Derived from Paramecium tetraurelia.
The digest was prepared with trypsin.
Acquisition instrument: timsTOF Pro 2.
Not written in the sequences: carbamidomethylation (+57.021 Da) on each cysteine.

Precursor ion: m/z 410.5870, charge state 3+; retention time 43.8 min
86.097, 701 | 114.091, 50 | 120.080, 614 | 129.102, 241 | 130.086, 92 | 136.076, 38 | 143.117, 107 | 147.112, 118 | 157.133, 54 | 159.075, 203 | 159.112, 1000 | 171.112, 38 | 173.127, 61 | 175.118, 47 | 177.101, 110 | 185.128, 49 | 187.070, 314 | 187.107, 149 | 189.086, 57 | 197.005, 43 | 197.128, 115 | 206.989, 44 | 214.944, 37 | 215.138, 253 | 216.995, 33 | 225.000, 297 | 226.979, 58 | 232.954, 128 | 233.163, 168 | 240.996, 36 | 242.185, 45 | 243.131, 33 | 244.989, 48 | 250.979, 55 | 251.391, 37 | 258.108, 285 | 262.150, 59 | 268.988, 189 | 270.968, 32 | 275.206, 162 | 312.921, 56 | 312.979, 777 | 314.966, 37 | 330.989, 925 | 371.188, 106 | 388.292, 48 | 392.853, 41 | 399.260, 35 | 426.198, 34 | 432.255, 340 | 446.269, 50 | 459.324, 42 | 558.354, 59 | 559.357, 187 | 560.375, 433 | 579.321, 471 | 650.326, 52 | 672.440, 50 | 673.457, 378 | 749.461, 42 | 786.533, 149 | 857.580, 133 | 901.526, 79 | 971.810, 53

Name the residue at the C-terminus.
Lysine, symbol K.

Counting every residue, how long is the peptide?
Length: 12 residues.

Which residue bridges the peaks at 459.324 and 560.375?
The spacing of 101.051 matches threonine (T), whose residue mass is 101.048.

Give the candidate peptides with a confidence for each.
#1 SVDAALITAIKK, 99%

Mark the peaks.
a_2 159.112; imm(L/I) 86.097; y_5 560.375; y_6 673.457; int DAA 258.108; y_1-H2O 129.102; y_2 275.206; b_2 187.107; y_7 786.533; y_8 857.580; y_1 147.112; int DAAL 371.188; y_1-NH3 130.086; y_3 388.292; y_4 459.324; int ALIT 399.260; b_5-H2O 426.198

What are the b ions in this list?
b2.

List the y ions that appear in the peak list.
y1, y2, y3, y4, y5, y6, y7 and y8.

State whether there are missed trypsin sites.
Yes, 1: after K11.

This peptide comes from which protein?
60S ribosomal protein L6 (GSPATT00011551001, A0CYT3), residues 172 to 183 (other genes whose proteins hold it: 1).